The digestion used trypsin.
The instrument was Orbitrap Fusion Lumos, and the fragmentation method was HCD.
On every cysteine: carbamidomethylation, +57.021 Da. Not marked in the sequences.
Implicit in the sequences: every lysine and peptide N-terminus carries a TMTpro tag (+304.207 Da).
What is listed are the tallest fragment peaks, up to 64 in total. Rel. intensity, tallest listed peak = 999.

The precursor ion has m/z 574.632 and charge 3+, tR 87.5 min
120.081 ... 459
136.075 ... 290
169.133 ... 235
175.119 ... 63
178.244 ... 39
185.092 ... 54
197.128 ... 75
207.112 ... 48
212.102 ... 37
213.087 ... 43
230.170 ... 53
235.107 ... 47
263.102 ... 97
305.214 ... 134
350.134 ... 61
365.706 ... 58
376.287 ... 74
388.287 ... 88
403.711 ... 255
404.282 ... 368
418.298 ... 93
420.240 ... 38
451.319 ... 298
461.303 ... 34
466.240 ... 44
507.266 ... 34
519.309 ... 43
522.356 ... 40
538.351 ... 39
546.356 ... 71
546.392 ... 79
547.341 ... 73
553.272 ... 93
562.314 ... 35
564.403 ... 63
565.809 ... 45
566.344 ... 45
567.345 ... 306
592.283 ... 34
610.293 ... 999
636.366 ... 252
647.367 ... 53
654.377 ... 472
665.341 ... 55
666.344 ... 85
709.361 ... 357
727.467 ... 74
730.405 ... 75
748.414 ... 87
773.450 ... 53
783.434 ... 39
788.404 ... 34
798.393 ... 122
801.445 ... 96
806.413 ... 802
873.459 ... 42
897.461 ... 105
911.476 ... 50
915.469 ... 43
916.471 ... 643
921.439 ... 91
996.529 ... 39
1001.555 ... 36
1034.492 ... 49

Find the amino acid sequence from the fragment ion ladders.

The precursor's neutral mass is 1720.874 Da, given m/z 574.632 and charge 3+.

Starting from water plus a proton (19.018), the y series reads from the C-terminus:
y1 175.119: +156.101 = R
y3 466.240: +291.121 = a mass that would fit Q + Y
y4 553.272: +87.032 = S
y5 610.293: +57.021 = G
y6 709.361: +99.068 = V
y7 806.413: +97.052 = P
y8 921.439: +115.026 = D
The whole peptide (MH+) lies 800.44 above the last y ion, matching a stretch of undetermined residues

b ions, from the N-terminus, starting at a proton (1.007):
b1 404.282: +403.275 = V with the terminal +304.21
b2 567.345: +163.063 = Y
b3 654.377: +87.032 = S
b4 801.445: +147.068 = F
b5 916.471: +115.026 = D

From these steps alone: VYSFDPVGS(291.121 Da)R.

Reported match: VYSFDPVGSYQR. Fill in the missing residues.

The gap of 291.121 is YQ, calculated 291.122.
Its calculated mass is 1720.875 Da, and the precursor gives 1720.874.

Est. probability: 99%
Annotation: 610.293: y5, 806.413: y7, 916.471: b5, 654.377: b3, 120.081: immonium F, 404.282: b1, 709.361: y6, 567.345: b2, 136.075: immonium Y, 403.711: y7^2, 636.366: b3-H2O, 169.133: int. PV-CO, 305.214: cleaved tag, 263.102: int. FD, 801.445: b4, 553.272: y4, 921.439: y8, 197.128: int. PV, 376.287: a1, 175.119: y1, 350.134: int. SFD, 185.092: int. DP-CO, 773.450: a4, 207.112: int. SF-CO, 235.107: int. SF, 466.240: y3, 213.087: int. DP, 783.434: b4-H2O, 592.283: y5-H2O, 788.404: y7-H2O